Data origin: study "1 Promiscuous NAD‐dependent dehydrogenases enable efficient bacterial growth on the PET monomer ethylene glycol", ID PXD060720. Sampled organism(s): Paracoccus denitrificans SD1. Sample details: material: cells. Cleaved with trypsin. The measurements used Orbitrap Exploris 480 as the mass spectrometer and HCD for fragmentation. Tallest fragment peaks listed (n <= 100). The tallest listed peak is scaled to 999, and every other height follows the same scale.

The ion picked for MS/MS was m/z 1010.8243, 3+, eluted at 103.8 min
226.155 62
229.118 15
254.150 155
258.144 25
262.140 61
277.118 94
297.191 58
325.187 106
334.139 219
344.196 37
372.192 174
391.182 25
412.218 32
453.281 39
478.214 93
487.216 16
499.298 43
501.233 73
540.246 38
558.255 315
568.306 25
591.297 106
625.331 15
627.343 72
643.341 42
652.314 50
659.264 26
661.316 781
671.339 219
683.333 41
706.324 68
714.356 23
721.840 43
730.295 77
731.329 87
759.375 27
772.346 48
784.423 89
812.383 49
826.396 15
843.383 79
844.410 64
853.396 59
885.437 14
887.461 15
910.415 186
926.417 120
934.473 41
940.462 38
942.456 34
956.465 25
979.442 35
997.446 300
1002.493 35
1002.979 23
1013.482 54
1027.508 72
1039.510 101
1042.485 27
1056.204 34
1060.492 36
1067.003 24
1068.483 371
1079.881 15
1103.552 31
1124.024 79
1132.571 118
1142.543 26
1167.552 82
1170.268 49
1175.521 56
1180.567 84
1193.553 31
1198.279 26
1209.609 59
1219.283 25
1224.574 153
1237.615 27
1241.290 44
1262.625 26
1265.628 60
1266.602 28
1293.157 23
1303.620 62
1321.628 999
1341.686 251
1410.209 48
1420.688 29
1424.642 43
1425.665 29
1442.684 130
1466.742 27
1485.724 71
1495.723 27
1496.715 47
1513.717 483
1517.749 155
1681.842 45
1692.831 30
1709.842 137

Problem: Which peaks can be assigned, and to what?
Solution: 262.140: y2 +DK, 391.182: y3 +E, 478.214: y4 +S, 591.297: y5 +L, 706.324: y6 +D, 853.396: y7 +F, 910.415: y8 +G, 997.446: y9 +S, 1068.483: y10 +A, 1167.552: y11 +V, 1224.574: y12 +G, 1321.628: y13 +P, 661.316: y13++, 1420.688: y14 +V, 1517.749: y15 +P, 759.375: y15++, 887.461: y18++ +KGA, 1067.003: y21++ +EDD, 1124.024: y22++ +N, 1180.567: y23++ +L, 1265.628: y25++ +GL, 372.192: b3 +[Gln->pyro-Glu]-QLF, 501.233: b4 +E, 558.255: b5 +G, 671.339: b6 +L, 784.423: b7 +L, 1027.508: b9 +NE, 1142.543: b10 +D, 1442.684: b13 +DKG, 721.840: b13++, 1513.717: b14 +A, 1709.842: b16 +PV, 979.442: y9-H2O, 1303.620: y13-H2O, 652.314: y13-H2O++, 540.246: b5-H2O, 1425.665: b13-NH3, 344.196: a3, 643.341: a6, 1485.724: a14, 1681.842: a16, 229.118: internal-DL, 254.150: internal-VPG, 258.144: internal-VAS, 277.118: internal-FE, 325.187: internal-GAPV, 334.139: internal-FEG, 412.218: internal-PGVAS

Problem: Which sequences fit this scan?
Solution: [Gln->pyro-Glu]-QLFEGLLNEDDKGAPVPGVASGFDLSEDK
P(correct): 0.99

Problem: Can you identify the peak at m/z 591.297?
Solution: m/z 591.297 is y5: the last 5 residues (LSEDK), charge 1+.

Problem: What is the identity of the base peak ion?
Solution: m/z 1321.628 represents y13, namely the last 13 residues (PGVASGFDLSEDK), charge 1+.

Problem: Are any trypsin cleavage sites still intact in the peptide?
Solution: 1 left uncut: after K12.

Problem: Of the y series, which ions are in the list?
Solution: y2, y3, y4, y5, y6, y7, y8, y9, y10, y11, y12, y13, y14, y15, y18, y21, y22, y23 and y25.